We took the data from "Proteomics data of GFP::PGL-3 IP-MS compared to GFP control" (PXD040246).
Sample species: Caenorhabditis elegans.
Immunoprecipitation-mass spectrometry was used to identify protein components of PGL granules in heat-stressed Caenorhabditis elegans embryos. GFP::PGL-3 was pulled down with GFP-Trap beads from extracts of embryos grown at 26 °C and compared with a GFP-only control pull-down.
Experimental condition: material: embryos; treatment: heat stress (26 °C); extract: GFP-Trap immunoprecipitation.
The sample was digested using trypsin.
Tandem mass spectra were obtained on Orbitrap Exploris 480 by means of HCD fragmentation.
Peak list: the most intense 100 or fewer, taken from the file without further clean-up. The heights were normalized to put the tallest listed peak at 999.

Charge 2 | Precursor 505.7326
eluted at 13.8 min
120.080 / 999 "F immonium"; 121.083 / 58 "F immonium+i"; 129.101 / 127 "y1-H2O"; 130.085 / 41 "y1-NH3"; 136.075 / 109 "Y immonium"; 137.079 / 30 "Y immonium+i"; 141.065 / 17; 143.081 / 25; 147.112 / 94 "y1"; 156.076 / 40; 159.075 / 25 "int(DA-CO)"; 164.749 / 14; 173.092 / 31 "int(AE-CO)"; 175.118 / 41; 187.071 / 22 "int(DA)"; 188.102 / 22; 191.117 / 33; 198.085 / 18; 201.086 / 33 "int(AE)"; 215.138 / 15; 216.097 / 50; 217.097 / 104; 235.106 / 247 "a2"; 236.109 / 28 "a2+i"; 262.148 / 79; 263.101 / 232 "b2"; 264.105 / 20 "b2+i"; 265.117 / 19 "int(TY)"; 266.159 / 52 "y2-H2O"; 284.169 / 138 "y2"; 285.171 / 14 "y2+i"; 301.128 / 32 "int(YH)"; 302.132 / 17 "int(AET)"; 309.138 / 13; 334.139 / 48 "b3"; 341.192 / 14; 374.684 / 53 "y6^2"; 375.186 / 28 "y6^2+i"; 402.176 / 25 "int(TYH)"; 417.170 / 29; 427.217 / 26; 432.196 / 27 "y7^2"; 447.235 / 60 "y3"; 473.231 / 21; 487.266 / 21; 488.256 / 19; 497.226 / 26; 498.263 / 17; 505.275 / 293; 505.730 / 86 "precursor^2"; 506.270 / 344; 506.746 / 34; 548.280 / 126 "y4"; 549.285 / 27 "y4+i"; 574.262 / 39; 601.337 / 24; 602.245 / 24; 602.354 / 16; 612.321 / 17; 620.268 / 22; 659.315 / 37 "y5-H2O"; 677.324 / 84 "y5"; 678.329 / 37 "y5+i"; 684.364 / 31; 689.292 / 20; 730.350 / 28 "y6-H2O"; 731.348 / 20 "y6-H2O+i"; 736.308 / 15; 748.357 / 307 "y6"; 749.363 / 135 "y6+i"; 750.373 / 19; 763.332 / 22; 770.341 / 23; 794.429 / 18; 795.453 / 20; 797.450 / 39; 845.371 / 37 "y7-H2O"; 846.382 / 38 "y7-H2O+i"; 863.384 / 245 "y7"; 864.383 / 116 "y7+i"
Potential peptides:
1. FDAETYHK | high, 99%
Modified residues: none
Molecular formula: C46H63N11O15
Calculated monoisotopic mass: 1009.4505 Da
Precursor mass error: +0.1 ppm
Intensity explained: 70%
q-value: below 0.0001
Protein match: Uncharacterized protein B0361.3 (B0361.3, Q7JPQ6)
Protein positions: 152-159
Protein's organism: Caenorhabditis elegans
Order taken from the database: none